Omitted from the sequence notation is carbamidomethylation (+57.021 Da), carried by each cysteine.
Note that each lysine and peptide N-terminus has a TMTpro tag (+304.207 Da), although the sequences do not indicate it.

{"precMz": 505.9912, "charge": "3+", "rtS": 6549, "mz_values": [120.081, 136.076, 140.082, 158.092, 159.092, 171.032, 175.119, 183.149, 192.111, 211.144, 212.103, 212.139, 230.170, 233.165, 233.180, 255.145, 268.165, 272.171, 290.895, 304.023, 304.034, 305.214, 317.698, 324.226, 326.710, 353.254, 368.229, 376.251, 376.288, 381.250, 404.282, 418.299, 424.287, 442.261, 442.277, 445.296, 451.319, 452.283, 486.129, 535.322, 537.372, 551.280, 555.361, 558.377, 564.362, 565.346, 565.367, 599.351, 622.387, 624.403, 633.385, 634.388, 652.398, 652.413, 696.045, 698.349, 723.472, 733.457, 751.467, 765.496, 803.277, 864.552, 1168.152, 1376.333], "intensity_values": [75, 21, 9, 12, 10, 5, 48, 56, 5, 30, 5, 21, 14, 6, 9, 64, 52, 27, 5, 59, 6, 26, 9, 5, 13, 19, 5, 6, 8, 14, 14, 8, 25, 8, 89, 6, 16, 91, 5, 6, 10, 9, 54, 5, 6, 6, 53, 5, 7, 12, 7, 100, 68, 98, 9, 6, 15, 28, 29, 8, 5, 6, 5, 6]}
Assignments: 175.119 -> y1 | 272.171 -> y2 | 442.277 -> y4 | 555.361 -> y5 | 652.413 -> y6 | 326.710 -> y6^2 | 765.496 -> y7 | 452.283 -> b1 | 565.367 -> b2 | 652.398 -> b3 | 751.467 -> b4 | 864.552 -> b5 | 158.092 -> y1-NH3 | 255.145 -> y2-NH3 | 368.229 -> y3-NH3 | 634.388 -> b3-H2O | 733.457 -> b4-H2O | 424.287 -> a1 | 537.372 -> a2 | 624.403 -> a3 | 723.472 -> a4 | 183.149 -> internal-LP-CO | 211.144 -> internal-LP | 268.165 -> internal-PLG | 324.226 -> internal-LPL | 381.250 -> internal-LPLG | 120.081 -> imm(F) | 305.214 -> cleaved tag
Potential peptides:
#1 FISVLPLGLPR, 99%
PTMs: only the fixed ones
Molecular formula: C67[13C]7H123N15[15N]2O16
Calculated mass: 1514.9509 Da
Explained intensity: 76%
Species: Rattus norvegicus
Stretches of unproven order: G8-L9

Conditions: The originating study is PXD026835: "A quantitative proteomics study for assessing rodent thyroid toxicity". Source species: Rattus norvegicus. Sample details: strain: Wistar (RjHan:WI), male; material: liver; fraction: 1. Proteolysis was carried out with trypsin. Spectra were acquired by HCD fragmentation; the instrument was Q Exactive HF.